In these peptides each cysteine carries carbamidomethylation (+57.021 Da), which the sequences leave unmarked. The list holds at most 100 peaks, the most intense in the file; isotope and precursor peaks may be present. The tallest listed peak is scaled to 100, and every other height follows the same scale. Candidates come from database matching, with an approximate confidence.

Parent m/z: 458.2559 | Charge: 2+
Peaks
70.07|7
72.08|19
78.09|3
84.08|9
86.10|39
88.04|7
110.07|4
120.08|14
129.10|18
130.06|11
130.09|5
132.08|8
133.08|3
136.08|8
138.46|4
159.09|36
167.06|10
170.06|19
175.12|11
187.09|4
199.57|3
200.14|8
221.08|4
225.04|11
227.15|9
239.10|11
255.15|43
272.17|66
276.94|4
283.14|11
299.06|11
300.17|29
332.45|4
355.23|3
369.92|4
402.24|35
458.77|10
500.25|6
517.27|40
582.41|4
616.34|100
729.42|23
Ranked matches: {"WIDNLVR": "80%"}
Neutral mass: 914.497 Da
Annotated peaks:
175.12: y(1)
616.34: y(5)
729.42: y(6)
300.17: b(2)
272.17: a(2)
72.08: Imm-V
86.10: Imm-L/I
88.04: Imm-D
159.09: Imm-W

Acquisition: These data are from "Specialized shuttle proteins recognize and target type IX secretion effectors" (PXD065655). Origin (species): Flavobacterium johnsoniae. Recorded for this sample: strain: CJ1827 (streptomycin-resistant derivative of ATCC 17061); material: cell lysate; medium: Casitone Yeast Extract (CYE); extract: anti-GFP co-immunoprecipitation after DSSO cross-linking. Digestion: trypsin. Mass spectrometer used: Q Exactive Plus. Multiply charged fragments may be listed at their singly charged m/z, since the data were charge-deconvoluted.